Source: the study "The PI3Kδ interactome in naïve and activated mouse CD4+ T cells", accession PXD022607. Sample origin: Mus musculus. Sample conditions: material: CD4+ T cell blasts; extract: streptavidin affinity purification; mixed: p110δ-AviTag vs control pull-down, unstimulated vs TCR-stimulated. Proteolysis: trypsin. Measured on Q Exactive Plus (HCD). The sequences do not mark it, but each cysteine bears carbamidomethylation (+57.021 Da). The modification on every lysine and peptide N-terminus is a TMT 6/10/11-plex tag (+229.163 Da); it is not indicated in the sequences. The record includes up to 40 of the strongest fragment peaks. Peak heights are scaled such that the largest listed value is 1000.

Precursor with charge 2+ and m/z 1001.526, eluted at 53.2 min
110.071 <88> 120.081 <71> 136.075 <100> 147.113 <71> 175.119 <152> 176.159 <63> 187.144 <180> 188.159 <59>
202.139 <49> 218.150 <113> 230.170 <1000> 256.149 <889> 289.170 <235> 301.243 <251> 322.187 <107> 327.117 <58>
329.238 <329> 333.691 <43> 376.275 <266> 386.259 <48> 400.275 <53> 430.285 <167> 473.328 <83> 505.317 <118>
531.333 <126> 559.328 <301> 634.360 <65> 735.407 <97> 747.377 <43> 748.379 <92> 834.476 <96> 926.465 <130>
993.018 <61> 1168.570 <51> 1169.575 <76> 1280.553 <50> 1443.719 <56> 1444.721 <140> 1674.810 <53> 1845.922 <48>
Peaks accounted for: [(376.275, "y1 +K"), (505.317, "y2 +E"), (634.360, "y3 +E"), (735.407, "y4 +T"), (834.476, "y5 +V"), (1443.719, "y10"), (329.238, "b1 +V"), (430.285, "b2 +T"), (559.328, "b3 +E"), (1168.570, "b8"), (301.243, "a1"), (531.333, "a3"), (993.018, "parent-NH3(2+)"), (120.081, "imm. F"), (136.075, "imm. Y"), (230.170, "cleaved tag")]
Shortlist:
1. VTEPFSYDVTEEK: very strong, 99%
PTMs: only the fixed ones
Bonds covered: 8 of 12
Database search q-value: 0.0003
Precursor neutral mass: 2001.037 Da
Stretches of unproven order: P4-D8